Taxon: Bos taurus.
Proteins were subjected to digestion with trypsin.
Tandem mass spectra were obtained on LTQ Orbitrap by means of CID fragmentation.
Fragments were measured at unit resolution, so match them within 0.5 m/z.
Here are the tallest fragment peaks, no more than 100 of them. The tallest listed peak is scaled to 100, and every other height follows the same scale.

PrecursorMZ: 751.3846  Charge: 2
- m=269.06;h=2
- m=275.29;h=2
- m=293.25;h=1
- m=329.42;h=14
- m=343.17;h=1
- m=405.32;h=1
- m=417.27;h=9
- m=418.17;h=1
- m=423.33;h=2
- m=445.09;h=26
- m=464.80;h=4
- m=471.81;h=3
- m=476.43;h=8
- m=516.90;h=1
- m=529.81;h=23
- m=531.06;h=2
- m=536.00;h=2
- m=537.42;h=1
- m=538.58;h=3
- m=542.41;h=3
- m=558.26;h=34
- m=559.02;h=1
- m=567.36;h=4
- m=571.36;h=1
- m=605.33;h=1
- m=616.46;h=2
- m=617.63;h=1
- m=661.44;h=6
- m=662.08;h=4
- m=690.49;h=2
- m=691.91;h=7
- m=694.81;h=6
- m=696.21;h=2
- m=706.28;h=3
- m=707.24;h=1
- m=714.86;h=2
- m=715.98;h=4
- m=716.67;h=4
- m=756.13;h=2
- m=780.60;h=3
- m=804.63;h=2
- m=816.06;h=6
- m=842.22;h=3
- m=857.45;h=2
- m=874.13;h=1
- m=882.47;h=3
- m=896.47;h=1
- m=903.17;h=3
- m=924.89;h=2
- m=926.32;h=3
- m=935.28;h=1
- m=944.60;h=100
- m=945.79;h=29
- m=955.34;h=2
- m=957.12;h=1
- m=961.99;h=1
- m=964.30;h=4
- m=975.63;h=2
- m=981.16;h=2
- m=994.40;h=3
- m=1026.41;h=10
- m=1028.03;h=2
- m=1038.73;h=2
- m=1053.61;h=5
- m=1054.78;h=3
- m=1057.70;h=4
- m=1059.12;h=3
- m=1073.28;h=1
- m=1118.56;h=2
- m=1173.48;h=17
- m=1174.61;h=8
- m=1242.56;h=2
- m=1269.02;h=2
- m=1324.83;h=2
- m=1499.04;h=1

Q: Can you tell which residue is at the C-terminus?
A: Arginine, i.e. R.

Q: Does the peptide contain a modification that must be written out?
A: Yes, modified as follows: cyclisation to pyroglutamate on the N-terminus.

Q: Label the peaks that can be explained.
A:
329.42	y3
476.43	y4
661.44	y6
944.60	y8
1057.70	y9
696.21	y12++
445.09	b4
558.26	b5
1026.41	b9
1173.48	b10
417.27	a4
945.79	y8 isotope
1174.61	b10 isotope

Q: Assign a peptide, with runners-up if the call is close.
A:
1. [Gln->pyro-Glu]-QYGIIPWNAFPGR - 0.99